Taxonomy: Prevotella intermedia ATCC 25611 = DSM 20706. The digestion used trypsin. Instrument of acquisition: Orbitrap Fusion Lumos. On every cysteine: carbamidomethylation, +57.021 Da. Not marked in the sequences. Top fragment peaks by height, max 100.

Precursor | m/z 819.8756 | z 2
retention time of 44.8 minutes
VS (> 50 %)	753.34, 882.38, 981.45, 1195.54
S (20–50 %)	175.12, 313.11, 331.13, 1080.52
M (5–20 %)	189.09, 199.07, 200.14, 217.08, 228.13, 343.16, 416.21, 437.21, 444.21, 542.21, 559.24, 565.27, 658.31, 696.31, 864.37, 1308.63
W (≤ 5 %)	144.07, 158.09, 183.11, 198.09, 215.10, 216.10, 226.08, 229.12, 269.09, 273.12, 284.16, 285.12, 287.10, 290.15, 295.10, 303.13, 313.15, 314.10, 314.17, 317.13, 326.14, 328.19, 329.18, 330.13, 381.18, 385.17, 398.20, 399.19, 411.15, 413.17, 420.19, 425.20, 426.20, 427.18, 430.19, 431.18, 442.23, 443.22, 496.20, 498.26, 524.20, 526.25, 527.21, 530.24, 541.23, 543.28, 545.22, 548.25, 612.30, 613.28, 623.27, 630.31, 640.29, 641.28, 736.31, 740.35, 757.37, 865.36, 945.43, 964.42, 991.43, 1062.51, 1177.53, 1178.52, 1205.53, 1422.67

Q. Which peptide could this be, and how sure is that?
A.
1. DTNIDVVEGMQFDR (99%)

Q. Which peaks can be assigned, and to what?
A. 158.09 y1-NH3 | 175.12 y1 | 189.09 a2 | 198.09 internal TN-H2O | 199.07 b2-H2O | 200.14 internal NI-CO | 215.10 internal DV | 216.10 internal TN | 217.08 b2 | 228.13 internal NI | 229.12 internal ID | 273.12 y2-NH3 | 290.15 y2 | 303.13 a3 | 313.11 b3-H2O | 314.10 b3-NH3 | 314.17 internal DVV | 317.13 internal GMQ | 328.19 internal IDV | 329.18 internal TNI | 331.13 b3 | 343.16 internal NID | 416.21 a4 | 420.19 y3-NH3 | 426.20 b4-H2O | 427.18 b4-NH3 | 437.21 y3 | 442.23 internal NIDV | 443.22 internal DVVE | 444.21 b4 | 541.23 b5-H2O | 542.21 b5-NH3 | 548.25 y4-NH3 | 559.24 b5 | 565.27 y4 | 630.31 a6 | 640.29 b6-H2O | 641.28 b6-NH3 | 658.31 b6 | 696.31 y5 | 736.31 y6-NH3 | 740.35 b7-NH3 | 753.34 y6 | 757.37 b7 | 864.37 y7-H2O | 865.36 y7-NH3 | 882.38 y7 | 964.42 y8-NH3 | 981.45 y8 | 1062.51 y9-H2O | 1080.52 y9 | 1177.53 y10-H2O | 1178.52 y10-NH3 | 1195.54 y10 | 1308.63 y11 | 1422.67 y12

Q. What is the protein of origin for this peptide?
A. Chaperonin GroEL (groL, A0A246EU22), residues 184 to 197; the same sequence is also encoded elsewhere (other genes: 3).

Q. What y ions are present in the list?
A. y1, y2, y3, y4, y5, y6, y7, y8, y9, y10, y11 and y12.

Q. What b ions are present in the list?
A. b2, b3, b4, b5, b6 and b7.

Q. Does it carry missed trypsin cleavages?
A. Missed sites: 0.